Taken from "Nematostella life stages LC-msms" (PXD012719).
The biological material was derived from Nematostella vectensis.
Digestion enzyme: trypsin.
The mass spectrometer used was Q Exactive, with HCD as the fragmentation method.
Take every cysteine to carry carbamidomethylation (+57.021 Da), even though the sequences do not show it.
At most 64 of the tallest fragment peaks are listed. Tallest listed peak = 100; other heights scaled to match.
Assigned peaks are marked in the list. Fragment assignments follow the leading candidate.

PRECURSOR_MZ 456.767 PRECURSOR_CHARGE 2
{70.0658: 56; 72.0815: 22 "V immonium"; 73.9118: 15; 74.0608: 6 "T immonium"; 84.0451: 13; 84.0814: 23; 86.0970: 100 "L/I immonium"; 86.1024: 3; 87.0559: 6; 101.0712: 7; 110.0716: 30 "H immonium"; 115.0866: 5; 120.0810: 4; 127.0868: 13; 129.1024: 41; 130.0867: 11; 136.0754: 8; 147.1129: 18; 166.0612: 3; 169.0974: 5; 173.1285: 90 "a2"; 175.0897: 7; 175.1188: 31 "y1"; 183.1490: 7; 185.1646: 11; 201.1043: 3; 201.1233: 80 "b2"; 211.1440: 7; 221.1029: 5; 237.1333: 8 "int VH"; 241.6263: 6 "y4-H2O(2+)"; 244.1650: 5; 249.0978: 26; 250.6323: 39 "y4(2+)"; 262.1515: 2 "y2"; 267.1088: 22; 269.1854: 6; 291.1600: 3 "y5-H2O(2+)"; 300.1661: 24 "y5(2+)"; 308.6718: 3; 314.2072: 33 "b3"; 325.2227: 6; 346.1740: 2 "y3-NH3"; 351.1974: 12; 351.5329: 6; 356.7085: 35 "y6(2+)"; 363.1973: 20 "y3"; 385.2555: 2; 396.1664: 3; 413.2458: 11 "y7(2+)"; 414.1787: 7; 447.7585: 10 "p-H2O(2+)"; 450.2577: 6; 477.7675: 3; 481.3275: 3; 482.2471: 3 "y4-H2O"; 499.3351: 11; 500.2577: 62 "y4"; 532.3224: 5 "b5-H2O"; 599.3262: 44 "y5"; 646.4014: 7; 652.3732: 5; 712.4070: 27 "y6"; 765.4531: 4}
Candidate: SLLVHTSR
Estimated probability: 99%
Elemental formula: C39H69N13O12
Calculated mass: 911.5189 Da
Matched intensity: 63%
Backbone bonds with an ion: 7 of 7
Source protein: 60S ribosomal protein L3 (NEMVEDRAFT_v1g237519, A7SU78)
Residues: 351-358
Species: Nematostella vectensis
Precursor neutral mass: 911.519 Da
Stretches of unproven order: none